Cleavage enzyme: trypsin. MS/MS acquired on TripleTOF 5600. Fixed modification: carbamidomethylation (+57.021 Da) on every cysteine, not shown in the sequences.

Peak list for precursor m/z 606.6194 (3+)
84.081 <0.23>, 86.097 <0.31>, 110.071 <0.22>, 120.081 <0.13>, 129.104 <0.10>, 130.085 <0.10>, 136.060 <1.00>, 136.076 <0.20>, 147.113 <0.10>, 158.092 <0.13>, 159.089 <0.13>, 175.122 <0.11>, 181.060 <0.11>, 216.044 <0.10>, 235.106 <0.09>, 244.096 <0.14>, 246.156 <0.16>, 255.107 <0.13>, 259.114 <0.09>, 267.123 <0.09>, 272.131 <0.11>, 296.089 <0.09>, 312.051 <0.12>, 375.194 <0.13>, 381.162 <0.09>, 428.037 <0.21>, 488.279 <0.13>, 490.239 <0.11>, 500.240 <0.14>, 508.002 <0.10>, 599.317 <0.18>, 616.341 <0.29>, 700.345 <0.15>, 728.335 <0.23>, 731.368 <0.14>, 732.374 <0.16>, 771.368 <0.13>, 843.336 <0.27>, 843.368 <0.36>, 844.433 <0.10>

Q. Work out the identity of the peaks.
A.
843.368: b7
86.097: L/I immonium
616.341: y5
728.335: b6
599.317: y5-NH3
246.156: y2
500.240: b4
731.368: y6
488.279: y4
375.194: y3
158.092: y1-NH3
255.107: b2-NH3
272.131: b2

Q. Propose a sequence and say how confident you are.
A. {"DRLDNNDMIDQLEAR": "very high, 99%"}

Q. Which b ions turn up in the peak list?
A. b2, b4, b6 and b7.

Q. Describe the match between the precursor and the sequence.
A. Theory gives m/z 606.6197; the error is then -0.6 ppm.

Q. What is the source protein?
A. 4-hydroxy-3-methylbut-2-en-1-yl diphosphate synthase (flavodoxin) (ispG, A6TCD4), residues 337 to 351.